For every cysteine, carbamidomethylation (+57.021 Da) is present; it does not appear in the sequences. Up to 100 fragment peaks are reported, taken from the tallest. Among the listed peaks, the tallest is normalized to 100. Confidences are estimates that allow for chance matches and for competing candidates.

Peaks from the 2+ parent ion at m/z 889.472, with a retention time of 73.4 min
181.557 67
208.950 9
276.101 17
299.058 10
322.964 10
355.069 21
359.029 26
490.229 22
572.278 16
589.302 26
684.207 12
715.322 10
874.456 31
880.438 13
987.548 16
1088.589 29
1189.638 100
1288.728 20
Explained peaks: 276.101 [internal-M(ox)Q], 490.229 [b4], 572.278 [b5-NH3], 589.302 [b5], 874.456 [y8], 987.548 [y9], 1088.589 [y10], 1189.638 [y11], 1288.728 [y12]
Proposed peptide: LTM(ox)QVTTLNENLGTVK
How sure: 0.90
Next best: none found
Chemical formula: C75H132N20O27S
Bond coverage: 5 of 15
Protein: Early endosome antigen 1 (Eea1, Q8BL66)
Protein positions: 1239-1254
Neutral mass: 1776.929 Da
Residues whose order the peaks leave open: L1-Q4, N9-K16

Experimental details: Biological source: Mus musculus. Recorded for this sample: strain: immortalized bone-marrow-derived macrophages (iBMDM); material: cells; genotype: wild type; treatment: Pam3CSK4 priming then transfected Kdo2-lipid A (double stimulation); time: 6 h priming then 24 h transfection. Peptides were produced with trypsin as the protease. Instrument used: LTQ Orbitrap Elite. Fragmentation used: HCD.